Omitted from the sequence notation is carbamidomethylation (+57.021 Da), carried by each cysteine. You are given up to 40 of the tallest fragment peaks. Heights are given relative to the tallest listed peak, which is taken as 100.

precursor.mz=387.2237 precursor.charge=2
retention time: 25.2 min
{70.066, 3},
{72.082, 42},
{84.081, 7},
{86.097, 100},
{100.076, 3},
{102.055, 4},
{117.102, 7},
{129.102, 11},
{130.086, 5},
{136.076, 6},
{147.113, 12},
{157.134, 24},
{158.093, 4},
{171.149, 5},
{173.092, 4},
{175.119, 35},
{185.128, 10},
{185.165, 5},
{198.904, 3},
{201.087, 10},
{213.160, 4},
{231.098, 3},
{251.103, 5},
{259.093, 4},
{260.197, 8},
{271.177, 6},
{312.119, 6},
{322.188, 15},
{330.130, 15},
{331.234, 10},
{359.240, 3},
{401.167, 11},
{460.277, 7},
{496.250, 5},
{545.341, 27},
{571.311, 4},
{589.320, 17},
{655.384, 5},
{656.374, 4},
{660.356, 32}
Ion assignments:
147.11 y1 +K
260.20 y2 +L
331.23 y3 +A
460.28 y4 +E
589.32 y5 +E
660.36 y6 +A
185.13 b2 +LA
129.10 y1-H2O
130.09 y1-NH3
571.31 y5-H2O
157.13 a2
173.09 int(AE-CO)
201.09 int(AE)
231.10 int(EE-CO)
259.09 int(EE)
312.12 int(AEE-H2O)
330.13 int(AEE)
401.17 int(AEEA)
84.08 imm. K-NH3
86.10 imm. L/I
102.06 imm. E
Candidate peptides:
1. LAEEALK	95%
Precursor mass error: -0.3 ppm
Matched intensity: 62%
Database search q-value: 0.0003
From protein: Urocanate hydratase (hutU, A0A0B7GRK8)
Residues: 304-310
Residues whose order the peaks leave open: none

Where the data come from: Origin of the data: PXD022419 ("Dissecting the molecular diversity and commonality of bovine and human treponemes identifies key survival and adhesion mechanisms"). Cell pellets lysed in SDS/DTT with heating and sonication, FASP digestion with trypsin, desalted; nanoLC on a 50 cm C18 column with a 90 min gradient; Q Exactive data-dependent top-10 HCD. Enzymatic digestion was performed using trypsin. These spectra were measured on Q Exactive.